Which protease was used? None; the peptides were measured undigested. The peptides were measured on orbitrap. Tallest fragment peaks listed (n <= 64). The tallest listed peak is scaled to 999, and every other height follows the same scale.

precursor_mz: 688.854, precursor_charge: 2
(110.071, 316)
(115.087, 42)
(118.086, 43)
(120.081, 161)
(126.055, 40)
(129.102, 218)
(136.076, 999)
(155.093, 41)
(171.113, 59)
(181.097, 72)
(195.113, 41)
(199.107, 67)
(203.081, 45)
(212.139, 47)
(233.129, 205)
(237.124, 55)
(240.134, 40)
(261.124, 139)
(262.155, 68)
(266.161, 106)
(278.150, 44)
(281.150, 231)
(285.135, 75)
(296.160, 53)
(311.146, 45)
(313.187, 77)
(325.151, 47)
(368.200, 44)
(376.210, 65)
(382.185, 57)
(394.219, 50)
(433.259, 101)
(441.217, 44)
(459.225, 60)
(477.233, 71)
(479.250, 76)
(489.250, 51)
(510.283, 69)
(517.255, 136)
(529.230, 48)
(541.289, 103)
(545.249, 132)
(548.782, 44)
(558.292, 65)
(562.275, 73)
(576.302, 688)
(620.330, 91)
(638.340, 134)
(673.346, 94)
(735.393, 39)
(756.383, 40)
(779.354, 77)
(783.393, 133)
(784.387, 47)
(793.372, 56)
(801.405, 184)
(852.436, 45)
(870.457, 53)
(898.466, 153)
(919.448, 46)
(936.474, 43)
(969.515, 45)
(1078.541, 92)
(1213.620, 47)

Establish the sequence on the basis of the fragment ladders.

The precursor appears at m/z 688.854 with charge 2+; its neutral mass is 1375.693 Da.

Start at 19.018 (water plus a proton) and follow the y series from the C-terminus:
y1 118.086: +99.068 = V
y2 281.150: +163.064 = Y
y4 479.250: +198.100 = a gap that may be P + T (this step gives no order)
y5 576.302: +97.052 = P
y 969.515: +393.213 = a stretch that the mass alone does not identify
MH+ - last y ion: 407.19 = a stretch that the mass alone does not identify

b series, N-terminal residue first, counted from a proton (1.007):
b2 261.124: +260.117 = a gap that may be L/I + M(+15.99), or P + Y (this step gives no order)
b4 545.249: +284.125 = a gap that may be F + H (this step gives no order)
b5 673.346: +128.097 = K
b6 801.405: +128.059 = Q
b7 898.466: +97.061 = P

Joining the ladders at b 261.124 and y 969.515: 147.07 = F
Joining the ladders at b 545.249 and y 969.515: 137.06 = H

So far the sequence reads (260.117 Da)FHKQP(198.100 Da)YV, with masses in place of the unread parts.

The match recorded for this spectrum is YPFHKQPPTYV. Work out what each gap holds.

YP weighs 260.116, for the gap of 260.117.
PT weighs 198.100, for the gap of 198.100.
Whole peptide: calculated 1375.692 Da, measured 1375.693.

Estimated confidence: 99%
Assignments: 110.071 is imm(H), 118.086 is y1, 120.081 is imm(F), 136.076 is imm(Y), 171.113 is int PT-CO, 181.097 is int PT-H2O, 195.113 is int PP, 199.107 is int PT, 233.129 is a2, 261.124 is b2, 266.161 is int HK, 278.150 is int PPT-H2O, 281.150 is y2, 285.135 is int FH, 296.160 is int PPT, 382.185 is int PFH, 394.219 is int HKQ, 441.217 is b7-NH3++, 459.225 is int PPTY, 479.250 is y4, 489.250 is b8-H2O++, 510.283 is int PFHK, 517.255 is a4, 541.289 is int FHKQ, 545.249 is b4, 548.782 is b9++, 558.292 is y5-H2O, 576.302 is y5, 638.340 is int PFHKQ, 673.346 is b5, 735.393 is int PFHKQP, 783.393 is b6-H2O, 801.405 is b6, 870.457 is a7, 898.466 is b7, 969.515 is y8, 1078.541 is b9-H2O